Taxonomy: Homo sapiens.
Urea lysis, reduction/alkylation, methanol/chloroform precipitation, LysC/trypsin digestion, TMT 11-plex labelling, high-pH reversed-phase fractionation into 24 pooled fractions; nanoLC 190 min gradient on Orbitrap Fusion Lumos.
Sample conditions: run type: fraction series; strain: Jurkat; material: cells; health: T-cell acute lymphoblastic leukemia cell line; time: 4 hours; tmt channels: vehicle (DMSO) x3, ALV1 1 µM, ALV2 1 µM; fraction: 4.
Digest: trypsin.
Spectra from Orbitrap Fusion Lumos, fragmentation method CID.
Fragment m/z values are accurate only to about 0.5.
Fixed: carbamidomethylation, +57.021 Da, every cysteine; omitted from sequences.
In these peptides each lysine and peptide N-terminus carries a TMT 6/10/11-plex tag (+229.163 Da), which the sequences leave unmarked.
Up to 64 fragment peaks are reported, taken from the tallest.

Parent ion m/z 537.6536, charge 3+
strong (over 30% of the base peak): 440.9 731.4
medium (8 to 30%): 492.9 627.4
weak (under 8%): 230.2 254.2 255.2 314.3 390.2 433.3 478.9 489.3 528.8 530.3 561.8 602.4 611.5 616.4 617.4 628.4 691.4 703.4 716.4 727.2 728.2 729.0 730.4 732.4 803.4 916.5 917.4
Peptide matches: {"CVLEPRPPGK": "near certain, 99%"}
Molecular formula: C66[13C]8H125N17[15N]2O18S | Calculated mass: 1609.9380 Da | Precursor error: +0.6 ppm | Intensity explained: 81% | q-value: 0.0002 | Observed mass: 1609.939 Da | Stretches of unproven order: C1-L3, P5-R6, P7-K10
Assignments:
314.3	y4(2+)
440.9	y6(2+)
492.9	b6(2+)
602.4	b3
627.4	y4
628.4	y4+i
703.4	a4
731.4	b4
732.4	b4+i